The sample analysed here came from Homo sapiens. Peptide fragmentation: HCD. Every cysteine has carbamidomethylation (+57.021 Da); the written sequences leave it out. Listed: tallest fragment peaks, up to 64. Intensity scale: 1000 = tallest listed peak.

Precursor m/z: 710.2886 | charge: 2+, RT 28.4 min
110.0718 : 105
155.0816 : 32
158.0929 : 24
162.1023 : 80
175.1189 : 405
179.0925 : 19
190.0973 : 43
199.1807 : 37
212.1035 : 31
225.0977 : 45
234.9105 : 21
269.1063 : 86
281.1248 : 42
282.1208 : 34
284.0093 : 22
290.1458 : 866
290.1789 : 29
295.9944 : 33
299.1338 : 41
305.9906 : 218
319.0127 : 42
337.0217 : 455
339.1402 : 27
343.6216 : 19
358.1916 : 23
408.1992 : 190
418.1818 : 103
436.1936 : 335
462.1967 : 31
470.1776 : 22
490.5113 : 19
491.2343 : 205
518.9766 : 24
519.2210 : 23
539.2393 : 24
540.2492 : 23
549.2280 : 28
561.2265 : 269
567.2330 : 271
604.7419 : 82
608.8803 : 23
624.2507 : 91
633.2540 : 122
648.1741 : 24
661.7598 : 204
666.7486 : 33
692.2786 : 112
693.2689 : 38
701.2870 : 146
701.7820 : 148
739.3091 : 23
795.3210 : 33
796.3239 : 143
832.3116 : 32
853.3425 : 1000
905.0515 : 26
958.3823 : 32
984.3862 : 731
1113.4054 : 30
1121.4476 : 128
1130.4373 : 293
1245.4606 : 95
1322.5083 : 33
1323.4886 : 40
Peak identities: {"175.12": "y1", "290.15": "y2", "462.20": "y4", "739.31": "y6", "796.32": "y7", "853.34": "y8", "984.39": "y9", "1121.45": "y10", "561.23": "y10^2", "604.74": "y11^2", "633.25": "y12^2", "1322.51": "y13", "661.76": "y13^2", "155.08": "b2", "212.10": "b3", "299.13": "b4", "436.19": "b5", "567.23": "b6", "624.25": "b7", "795.32": "b9", "958.38": "b10", "1130.44": "b12", "1245.46": "b13", "158.09": "y1-NH3", "281.12": "b4-H2O", "418.18": "b5-H2O", "549.23": "b6-H2O", "1113.41": "b12-NH3", "408.20": "a5", "539.24": "a6", "701.29": "precursor-H2O^2", "701.78": "precursor-NH3^2", "225.10": "internal SH", "269.11": "internal HM", "282.12": "internal GSH", "339.14": "internal GGSH", "110.07": "Imm-H"}
Putative peptide: PGGSHMGGNYGDDR
Chance of being right: 0.99
PTMs: none
Molecular formula: C56H82N20O22S
Precursor error: -0.5 ppm
Source protein: RNA-binding protein FUS (FUS, P35637)
Protein's organism: Homo sapiens
Observed mass: 1418.563 Da
Order not fixed by the main ion series: G11-D12